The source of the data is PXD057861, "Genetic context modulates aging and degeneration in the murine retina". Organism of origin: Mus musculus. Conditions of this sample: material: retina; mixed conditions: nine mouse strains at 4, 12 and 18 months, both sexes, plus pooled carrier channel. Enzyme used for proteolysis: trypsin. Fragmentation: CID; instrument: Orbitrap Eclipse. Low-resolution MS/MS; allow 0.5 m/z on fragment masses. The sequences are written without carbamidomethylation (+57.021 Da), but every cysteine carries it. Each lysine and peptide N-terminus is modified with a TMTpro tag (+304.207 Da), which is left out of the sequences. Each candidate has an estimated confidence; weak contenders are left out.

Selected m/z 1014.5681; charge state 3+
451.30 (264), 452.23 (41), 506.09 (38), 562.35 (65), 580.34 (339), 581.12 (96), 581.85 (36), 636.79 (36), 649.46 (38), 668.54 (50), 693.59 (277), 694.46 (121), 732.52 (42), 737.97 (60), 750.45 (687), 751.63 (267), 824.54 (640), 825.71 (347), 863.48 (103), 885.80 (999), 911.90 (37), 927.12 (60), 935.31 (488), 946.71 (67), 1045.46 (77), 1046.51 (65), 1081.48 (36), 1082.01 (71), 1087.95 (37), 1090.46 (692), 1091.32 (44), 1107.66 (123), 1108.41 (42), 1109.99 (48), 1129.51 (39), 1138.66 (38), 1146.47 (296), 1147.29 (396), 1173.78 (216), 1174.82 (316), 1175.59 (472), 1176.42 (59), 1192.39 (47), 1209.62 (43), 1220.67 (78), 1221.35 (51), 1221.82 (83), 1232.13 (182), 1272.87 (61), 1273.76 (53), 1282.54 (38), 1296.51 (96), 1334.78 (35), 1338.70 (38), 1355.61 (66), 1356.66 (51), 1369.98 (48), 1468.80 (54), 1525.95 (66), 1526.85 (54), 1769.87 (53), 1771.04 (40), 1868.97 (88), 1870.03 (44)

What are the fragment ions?
b14^2 (885.80), b17^2 (1090.46), y4 (750.45), b5 (824.54), b15^2 (935.31), b19^2 (1175.59), b5+i (825.71), y2 (580.34), b18^2 (1146.47), y3 (693.59), y4+i (751.63), y1 (451.30), y7 (1173.78), b20^2 (1232.13), b8 (1107.66), y3+i (694.46), y5 (863.48), b21^2 (1296.51), b15 (1868.97), b9 (1220.67), y2-H2O (562.35), y8 (1272.87), b12-H2O^2 (737.97), y8+i (1273.76), b14 (1769.87), b15+i (1870.03), y4-H2O (732.52), y1+i (452.23), b14+i (1771.04), y8^2 (636.79), b10 (1334.78)

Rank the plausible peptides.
{"SIYGVPSVINSANYVYFLGLEK": "very high"}